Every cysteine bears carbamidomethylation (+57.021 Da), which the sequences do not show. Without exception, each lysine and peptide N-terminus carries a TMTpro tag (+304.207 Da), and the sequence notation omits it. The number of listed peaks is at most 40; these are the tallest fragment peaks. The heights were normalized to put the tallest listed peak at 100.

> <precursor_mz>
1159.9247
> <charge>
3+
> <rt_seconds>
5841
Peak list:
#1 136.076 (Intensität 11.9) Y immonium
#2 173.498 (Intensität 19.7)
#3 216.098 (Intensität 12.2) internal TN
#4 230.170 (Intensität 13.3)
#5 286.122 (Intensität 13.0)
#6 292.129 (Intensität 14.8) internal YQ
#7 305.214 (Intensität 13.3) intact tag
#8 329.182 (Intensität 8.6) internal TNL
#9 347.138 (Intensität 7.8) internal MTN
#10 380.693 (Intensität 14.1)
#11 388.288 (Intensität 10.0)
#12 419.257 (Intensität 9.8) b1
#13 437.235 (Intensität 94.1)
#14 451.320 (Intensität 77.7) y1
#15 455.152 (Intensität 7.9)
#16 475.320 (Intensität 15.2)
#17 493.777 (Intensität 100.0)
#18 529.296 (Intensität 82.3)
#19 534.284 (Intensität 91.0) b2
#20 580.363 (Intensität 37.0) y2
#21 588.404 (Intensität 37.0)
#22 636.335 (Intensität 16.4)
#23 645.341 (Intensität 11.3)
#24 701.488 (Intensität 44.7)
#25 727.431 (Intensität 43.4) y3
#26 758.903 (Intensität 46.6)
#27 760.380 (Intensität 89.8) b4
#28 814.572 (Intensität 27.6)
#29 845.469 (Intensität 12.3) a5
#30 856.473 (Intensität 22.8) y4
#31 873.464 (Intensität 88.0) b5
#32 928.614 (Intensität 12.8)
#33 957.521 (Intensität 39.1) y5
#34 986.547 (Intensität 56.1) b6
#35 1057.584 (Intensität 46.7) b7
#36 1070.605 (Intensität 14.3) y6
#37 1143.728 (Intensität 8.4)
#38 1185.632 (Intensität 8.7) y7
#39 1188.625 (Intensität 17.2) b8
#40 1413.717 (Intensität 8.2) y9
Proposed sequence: NDPEILAMTNLVSAYQNNDITEFEK
Posterior probability: 99%
Competing matches: nothing close
Molecular formula: C140[13C]14H243N33[15N]4O51S; Calculated mass: 3476.7630 Da; Share of listed intensity explained: 56%; Cleavages seen: 15 of 24; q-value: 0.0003; Protein: COP9 signalosome complex subunit 2 (Cops2, P61203); Residues: 304-328; Residues whose order the peaks leave open: P3-E4, T9-Q16

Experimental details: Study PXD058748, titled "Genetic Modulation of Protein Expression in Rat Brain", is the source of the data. Organism of origin: Rattus norvegicus. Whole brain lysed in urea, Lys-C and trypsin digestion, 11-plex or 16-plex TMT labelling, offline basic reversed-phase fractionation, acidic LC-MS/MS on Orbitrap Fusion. The peptides come from proteins digested with trypsin. The mass spectrometer used was Orbitrap Fusion, with HCD as the fragmentation method.